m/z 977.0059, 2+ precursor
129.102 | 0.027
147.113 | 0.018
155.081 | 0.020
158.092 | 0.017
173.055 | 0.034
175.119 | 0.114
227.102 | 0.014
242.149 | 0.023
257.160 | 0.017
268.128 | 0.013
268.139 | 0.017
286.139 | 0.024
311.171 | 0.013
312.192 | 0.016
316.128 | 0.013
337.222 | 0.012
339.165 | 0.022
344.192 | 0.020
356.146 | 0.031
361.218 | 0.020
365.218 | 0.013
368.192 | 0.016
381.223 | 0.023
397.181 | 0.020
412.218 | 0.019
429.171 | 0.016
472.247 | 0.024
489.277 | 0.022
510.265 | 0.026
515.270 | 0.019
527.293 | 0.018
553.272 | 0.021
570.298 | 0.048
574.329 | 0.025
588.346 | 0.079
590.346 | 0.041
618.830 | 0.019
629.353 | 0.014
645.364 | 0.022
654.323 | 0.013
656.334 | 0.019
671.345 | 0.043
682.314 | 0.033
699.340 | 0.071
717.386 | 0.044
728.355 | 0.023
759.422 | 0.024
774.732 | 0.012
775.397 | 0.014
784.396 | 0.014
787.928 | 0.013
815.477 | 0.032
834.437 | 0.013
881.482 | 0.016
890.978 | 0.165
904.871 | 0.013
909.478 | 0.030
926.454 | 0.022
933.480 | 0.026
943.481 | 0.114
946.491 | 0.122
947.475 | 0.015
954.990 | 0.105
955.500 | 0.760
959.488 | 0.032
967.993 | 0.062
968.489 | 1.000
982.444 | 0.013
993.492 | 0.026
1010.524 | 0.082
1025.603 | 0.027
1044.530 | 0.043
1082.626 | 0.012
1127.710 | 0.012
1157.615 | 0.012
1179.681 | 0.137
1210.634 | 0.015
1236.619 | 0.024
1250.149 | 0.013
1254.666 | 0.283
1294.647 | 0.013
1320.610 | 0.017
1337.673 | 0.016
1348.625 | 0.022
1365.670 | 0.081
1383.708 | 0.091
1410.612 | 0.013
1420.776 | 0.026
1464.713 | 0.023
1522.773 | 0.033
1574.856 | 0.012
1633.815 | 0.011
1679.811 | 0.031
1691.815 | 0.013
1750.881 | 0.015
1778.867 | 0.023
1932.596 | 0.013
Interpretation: (carb)-ELQREPLTPEEVQSVR (99%)
Modified residues: carbamylation on the N-terminus
Elemental formula: C82H137N25O30
Precursor mass error: +0.5 ppm
Matched intensity: 59%
Backbone bonds with an ion: 13 of 15
Protein's organism: Homo sapiens
Order taken from the database: Q3-R4, P9-E10
Ion assignments: [(158.092, "y1-17"), (173.055, "b1"), (175.119, "y1"), (227.102, "internal EP"), (242.149, "internal LQ"), (257.160, "y2-17"), (268.128, "b2-18"), (286.139, "b2"), (312.192, "internal PLT"), (344.192, "y3-17"), (356.146, "internal PEE"), (361.218, "y3"), (472.247, "y8^2+"), (489.277, "y4"), (527.293, "internal LQRE"), (553.272, "b4-17"), (570.298, "b4"), (588.346, "y5"), (618.830, "y11-18^2+"), (671.345, "a5"), (682.314, "b5-17"), (699.340, "b5"), (717.386, "y6"), (834.437, "y14^2+"), (881.482, "a7"), (890.978, "y15^2+"), (909.478, "b7"), (926.454, "y8-17"), (943.481, "y8"), (967.993, "precursor-18^2+"), (968.489, "precursor-17^2+"), (993.492, "b8-17"), (1010.524, "b8"), (1044.530, "y9"), (1157.615, "y10"), (1236.619, "b10"), (1254.666, "y11"), (1337.673, "a11"), (1348.625, "b11-17"), (1365.670, "b11"), (1383.708, "y12"), (1522.773, "y13-17"), (1679.811, "b14")]

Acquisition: Origin (species): Homo sapiens. Digestion was done with trypsin. MS2 fragmentation method: HCD.